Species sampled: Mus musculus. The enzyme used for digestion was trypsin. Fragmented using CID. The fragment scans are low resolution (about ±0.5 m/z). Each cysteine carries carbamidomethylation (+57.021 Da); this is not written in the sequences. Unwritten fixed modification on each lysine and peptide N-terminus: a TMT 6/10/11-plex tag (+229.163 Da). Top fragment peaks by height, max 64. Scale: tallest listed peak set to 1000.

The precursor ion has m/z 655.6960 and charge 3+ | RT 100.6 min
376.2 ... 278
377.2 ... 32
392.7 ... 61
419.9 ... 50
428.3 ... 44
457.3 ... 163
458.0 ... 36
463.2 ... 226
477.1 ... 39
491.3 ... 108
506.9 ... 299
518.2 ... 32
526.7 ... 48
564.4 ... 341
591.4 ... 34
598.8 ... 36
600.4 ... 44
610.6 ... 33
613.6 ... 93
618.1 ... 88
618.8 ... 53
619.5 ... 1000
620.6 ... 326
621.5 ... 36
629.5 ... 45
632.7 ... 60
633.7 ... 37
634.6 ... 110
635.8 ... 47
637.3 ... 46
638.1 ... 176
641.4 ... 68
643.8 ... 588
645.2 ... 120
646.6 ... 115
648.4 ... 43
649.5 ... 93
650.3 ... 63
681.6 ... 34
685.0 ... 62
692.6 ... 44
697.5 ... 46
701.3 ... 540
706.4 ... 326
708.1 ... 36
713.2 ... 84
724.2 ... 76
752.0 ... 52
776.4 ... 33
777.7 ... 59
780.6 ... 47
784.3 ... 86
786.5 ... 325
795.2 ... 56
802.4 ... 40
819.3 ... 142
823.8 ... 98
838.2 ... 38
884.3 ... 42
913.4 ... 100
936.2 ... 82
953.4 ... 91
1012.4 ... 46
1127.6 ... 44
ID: VISALAEVDNCTSK - 99%
PTMs: only the fixed ones
Calculated monoisotopic mass: 1964.0654 Da
Error: +0.4 ppm
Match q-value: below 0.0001
Neutral mass: 1964.066 Da
Order not shown by the fragments: I2-A4, L5-A6, N10-C11
Assigned peaks: [(376.2, "y1"), (377.2, "y1 M+1"), (457.3, "b7++"), (463.2, "y2"), (477.1, "y6++"), (506.9, "b8++"), (526.7, "y7++"), (564.4, "b9++ or y3"), (591.4, "y8++"), (600.4, "b4"), (701.3, "b11++"), (784.3, "b6"), (786.5, "b13-H2O++"), (819.3, "y13++"), (913.4, "b7"), (953.4, "y6"), (1127.6, "b9")]